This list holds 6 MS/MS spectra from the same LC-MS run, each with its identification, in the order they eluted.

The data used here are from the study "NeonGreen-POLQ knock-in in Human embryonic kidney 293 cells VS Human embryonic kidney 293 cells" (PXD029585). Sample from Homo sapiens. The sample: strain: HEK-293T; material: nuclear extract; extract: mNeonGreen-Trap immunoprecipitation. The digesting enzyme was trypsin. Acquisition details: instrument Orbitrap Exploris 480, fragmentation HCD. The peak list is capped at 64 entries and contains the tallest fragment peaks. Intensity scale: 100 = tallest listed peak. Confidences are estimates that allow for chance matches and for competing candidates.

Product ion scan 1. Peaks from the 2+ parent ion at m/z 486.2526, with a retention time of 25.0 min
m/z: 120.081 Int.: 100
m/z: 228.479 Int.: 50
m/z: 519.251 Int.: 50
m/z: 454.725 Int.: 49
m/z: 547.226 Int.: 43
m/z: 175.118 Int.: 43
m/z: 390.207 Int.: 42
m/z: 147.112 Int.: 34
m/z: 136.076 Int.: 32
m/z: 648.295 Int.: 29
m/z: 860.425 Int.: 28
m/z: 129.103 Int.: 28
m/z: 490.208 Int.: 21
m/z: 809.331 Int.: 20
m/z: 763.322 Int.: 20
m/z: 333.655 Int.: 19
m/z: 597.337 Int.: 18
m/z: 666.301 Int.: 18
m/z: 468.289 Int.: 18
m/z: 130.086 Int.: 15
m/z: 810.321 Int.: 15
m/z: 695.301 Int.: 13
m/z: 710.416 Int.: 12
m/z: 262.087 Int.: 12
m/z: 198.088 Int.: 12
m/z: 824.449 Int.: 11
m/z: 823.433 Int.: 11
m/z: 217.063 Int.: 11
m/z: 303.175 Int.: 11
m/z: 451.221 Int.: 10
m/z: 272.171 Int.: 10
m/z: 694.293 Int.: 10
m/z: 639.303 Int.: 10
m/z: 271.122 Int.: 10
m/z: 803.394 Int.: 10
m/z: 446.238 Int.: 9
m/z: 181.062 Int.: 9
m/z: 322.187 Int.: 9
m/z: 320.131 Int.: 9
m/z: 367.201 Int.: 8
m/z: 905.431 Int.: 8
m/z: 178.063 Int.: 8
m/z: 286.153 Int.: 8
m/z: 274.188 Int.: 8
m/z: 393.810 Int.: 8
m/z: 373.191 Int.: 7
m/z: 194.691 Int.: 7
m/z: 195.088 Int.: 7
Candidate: M[Oxidation]NLEAHLK (confidence 90%)
What each peak is: y1-H2O 129.103; y1-NH3 130.086; y1 147.112; b2-CH4SO 198.088; b2 262.087; y4 468.289; y5 597.337; b6-H2O 694.293; y6 710.416; y7 824.449
Probable co-eluting peptide: MRSDGFDEESQR (3+, m/z 486.21): y1 175.118; y2 303.175; y3 390.207; b4 490.208; y4 519.251; b5 547.226; y5 648.295; y6 763.322

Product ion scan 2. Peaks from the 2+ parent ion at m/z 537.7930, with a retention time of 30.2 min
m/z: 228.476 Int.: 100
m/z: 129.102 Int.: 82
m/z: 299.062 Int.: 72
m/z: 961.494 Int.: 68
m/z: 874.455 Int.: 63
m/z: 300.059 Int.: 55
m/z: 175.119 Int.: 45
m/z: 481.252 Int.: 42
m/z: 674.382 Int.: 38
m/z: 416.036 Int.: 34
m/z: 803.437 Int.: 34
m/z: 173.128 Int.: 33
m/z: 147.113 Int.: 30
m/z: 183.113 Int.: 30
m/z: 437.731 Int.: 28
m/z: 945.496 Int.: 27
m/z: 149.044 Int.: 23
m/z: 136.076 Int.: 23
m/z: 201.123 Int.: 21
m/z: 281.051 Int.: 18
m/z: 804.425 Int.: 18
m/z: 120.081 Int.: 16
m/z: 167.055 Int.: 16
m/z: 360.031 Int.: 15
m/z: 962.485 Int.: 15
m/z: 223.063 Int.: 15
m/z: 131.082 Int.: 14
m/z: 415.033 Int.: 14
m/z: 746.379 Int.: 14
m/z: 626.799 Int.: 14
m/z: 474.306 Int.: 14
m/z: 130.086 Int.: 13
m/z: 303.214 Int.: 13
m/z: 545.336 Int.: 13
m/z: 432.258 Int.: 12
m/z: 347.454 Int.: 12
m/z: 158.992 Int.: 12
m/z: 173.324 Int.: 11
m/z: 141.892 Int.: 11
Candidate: LSAEELERK (confidence 99%)
What each peak is: y1-H2O 129.102; y1-NH3 130.086; y1 147.113; a2 173.128; b2-H2O 183.113; b2 201.123; y2 303.214; y3 432.258; y7^2 437.731; y8^2 481.252; y4 545.336; y5 674.382; y6 803.437; y7 874.455; y8 961.494

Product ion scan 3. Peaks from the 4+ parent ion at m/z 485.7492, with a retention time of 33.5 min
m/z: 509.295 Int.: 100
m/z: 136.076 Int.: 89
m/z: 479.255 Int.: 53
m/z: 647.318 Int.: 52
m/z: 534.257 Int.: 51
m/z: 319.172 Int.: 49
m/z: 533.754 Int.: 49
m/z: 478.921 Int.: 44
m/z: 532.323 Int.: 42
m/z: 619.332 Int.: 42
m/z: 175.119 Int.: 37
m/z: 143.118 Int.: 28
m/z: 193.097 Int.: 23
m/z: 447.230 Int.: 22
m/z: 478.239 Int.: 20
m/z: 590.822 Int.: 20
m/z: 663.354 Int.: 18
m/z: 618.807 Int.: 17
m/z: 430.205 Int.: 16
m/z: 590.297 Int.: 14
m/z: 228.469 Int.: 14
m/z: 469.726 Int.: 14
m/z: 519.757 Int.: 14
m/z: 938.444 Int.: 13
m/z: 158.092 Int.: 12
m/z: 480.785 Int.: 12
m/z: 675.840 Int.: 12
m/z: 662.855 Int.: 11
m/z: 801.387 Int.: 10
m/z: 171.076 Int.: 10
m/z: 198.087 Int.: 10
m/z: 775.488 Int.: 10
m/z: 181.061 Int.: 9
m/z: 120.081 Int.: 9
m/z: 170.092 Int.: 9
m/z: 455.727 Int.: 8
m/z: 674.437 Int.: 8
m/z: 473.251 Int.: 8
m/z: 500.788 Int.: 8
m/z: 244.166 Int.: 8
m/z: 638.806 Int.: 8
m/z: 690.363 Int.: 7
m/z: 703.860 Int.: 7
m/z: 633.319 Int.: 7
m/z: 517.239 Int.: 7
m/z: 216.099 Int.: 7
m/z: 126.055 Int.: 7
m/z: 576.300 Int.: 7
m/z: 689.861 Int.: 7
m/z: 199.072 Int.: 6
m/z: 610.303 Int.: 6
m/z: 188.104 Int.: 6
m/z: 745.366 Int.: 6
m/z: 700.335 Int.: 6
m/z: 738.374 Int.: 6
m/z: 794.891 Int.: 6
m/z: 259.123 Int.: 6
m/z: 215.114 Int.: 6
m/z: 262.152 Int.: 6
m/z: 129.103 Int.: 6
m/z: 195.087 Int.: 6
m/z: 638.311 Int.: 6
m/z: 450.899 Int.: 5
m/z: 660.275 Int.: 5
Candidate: SGDRNGLTHQLGGLSQGSR (confidence 99%)
What each peak is: y1-NH3 158.092; y1 175.119; y4-H2O^2 215.114; y5-NH3^2 259.123; y2 262.152; y3 319.172; y4-NH3 430.205; y4 447.230; b9^2 469.726; y5-NH3 517.239; b10^2 533.754; y5 534.257; b11^2 590.297; b12^2 618.807; b13-H2O^2 638.311; b13-NH3^2 638.806; b13^2 647.318; b7 700.335; b14^2 703.860; b15-H2O^2 738.374; b8 801.387; b9 938.444

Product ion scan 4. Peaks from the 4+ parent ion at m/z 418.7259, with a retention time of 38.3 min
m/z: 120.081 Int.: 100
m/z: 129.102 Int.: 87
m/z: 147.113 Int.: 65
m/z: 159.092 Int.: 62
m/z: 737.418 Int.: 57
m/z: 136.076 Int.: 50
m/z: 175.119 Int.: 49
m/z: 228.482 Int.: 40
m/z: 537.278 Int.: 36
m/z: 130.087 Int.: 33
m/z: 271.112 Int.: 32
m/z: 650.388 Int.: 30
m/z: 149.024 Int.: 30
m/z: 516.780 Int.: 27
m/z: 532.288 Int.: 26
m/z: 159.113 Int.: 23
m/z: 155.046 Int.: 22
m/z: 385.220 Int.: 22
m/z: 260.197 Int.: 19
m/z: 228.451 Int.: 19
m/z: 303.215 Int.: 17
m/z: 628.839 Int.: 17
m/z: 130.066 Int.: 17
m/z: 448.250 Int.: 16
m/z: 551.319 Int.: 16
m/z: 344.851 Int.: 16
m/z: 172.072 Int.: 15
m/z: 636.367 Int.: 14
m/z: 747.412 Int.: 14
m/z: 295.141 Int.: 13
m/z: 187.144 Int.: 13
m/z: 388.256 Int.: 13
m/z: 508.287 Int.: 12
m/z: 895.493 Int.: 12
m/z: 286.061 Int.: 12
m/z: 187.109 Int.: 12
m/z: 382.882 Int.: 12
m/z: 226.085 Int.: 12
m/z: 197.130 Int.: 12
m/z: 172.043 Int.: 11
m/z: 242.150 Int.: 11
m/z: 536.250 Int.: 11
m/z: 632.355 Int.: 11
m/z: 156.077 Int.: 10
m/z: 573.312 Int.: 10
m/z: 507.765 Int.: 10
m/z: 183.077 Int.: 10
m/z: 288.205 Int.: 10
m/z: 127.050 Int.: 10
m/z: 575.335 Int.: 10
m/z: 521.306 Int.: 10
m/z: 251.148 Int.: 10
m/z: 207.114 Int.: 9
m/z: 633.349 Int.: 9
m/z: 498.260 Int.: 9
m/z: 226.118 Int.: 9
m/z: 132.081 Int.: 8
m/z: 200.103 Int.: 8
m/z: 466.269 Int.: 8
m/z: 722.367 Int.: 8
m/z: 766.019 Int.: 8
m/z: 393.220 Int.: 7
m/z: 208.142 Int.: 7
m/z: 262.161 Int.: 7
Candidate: NGNLQLHTDKGSFLK (confidence 99%)
What each peak is: imm. F 120.081; y1-H2O 129.102; y1-NH3 130.087; y1 147.113; b2-NH3 155.046; b2 172.072; y2 260.197; y9^3 344.851; y8^2 448.250; y9-H2O^2 507.765; y9^2 516.780; y5 551.319; y10^2 573.312; y11-NH3^2 628.839; y8 895.493

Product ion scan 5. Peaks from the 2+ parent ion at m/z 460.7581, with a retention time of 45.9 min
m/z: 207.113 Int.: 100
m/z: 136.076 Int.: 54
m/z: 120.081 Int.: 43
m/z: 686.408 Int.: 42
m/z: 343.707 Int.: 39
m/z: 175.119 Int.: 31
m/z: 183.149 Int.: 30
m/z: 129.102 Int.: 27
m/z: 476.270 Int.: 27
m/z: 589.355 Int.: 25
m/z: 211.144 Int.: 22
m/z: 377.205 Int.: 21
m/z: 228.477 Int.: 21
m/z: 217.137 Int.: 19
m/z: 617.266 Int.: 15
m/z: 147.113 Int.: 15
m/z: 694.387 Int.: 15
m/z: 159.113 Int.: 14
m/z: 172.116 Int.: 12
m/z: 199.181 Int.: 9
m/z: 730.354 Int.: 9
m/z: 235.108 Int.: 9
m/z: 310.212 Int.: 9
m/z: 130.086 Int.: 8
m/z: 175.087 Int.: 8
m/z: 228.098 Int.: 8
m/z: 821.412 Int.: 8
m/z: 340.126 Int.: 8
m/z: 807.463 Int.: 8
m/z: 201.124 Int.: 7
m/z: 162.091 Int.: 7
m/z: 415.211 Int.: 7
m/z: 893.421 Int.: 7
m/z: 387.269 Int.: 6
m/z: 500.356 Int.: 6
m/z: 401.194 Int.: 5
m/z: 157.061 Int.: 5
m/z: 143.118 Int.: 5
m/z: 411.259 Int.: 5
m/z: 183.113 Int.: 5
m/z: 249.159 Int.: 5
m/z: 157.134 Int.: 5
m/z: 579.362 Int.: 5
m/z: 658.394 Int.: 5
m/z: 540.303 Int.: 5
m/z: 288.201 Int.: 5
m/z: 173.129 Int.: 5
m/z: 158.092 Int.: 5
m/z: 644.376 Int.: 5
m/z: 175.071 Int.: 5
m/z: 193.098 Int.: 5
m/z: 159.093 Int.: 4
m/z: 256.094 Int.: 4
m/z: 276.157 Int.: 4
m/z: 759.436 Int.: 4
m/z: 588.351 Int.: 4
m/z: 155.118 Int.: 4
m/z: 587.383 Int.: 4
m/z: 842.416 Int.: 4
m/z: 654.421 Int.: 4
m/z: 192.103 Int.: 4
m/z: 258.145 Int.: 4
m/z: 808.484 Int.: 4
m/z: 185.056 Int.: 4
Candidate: SFPIVTEK (confidence 99%)
What each peak is: imm. F 120.081; y1-H2O 129.102; y1-NH3 130.086; y1 147.113; int. VT-CO 173.129; int. VT-H2O 183.113; int. PI-CO 183.149; int. VT 201.124; a2 207.113; int. PI 211.144; b2 235.108; y2-H2O 258.145; y2 276.157; int. PIV 310.212; y6^2 343.707; y3 377.205; int. PIVT 411.259; y4 476.270; int. PIVTE 540.303; y5 589.355; y6 686.408

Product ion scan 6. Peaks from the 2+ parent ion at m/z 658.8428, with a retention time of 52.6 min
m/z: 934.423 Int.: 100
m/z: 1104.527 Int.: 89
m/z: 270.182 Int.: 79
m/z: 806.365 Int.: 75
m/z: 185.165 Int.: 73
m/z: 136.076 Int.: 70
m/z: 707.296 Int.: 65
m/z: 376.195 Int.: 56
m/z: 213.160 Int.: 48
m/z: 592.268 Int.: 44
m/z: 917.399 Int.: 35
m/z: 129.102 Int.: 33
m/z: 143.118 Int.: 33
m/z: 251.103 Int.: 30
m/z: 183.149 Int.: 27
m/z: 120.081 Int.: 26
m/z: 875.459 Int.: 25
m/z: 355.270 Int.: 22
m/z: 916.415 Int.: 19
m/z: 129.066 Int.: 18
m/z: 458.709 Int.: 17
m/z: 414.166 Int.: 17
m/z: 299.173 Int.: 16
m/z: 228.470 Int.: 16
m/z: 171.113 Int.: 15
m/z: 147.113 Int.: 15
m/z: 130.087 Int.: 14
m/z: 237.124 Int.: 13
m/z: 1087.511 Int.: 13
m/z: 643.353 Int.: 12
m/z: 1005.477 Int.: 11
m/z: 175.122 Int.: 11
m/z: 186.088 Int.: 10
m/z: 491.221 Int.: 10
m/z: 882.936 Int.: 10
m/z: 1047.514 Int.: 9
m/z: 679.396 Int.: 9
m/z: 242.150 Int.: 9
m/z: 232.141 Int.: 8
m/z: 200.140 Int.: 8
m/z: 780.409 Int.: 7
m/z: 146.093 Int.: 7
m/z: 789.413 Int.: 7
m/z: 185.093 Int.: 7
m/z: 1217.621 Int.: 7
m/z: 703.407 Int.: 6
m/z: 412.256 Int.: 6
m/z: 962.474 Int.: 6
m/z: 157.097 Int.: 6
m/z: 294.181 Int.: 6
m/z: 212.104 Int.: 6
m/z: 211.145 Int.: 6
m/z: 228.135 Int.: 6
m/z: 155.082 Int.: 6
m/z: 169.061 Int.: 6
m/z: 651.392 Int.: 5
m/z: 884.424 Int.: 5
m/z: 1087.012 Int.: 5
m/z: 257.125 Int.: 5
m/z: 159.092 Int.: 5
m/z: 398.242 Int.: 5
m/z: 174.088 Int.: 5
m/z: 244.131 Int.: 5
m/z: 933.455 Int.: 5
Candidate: VLGIQVDTDGSGR (confidence 99%)
What each peak is: int. LG-CO 143.118; int. LG 171.113; y1 175.122; a2 185.165; int. QV-CO 200.140; b2 213.160; int. QV 228.135; y2 232.141; int. IQ 242.150; b3 270.182; int. GIQ 299.173; y4 376.195; int. GIQV 398.242; int. LGIQ 412.256; y9-H2O^2 458.709; y5 491.221; y6 592.268; y7 707.296; y8 806.365; y9-H2O 916.415; y9-NH3 917.399; y9 934.423; y10 1047.514; y11-NH3 1087.511; y11 1104.527; y12 1217.621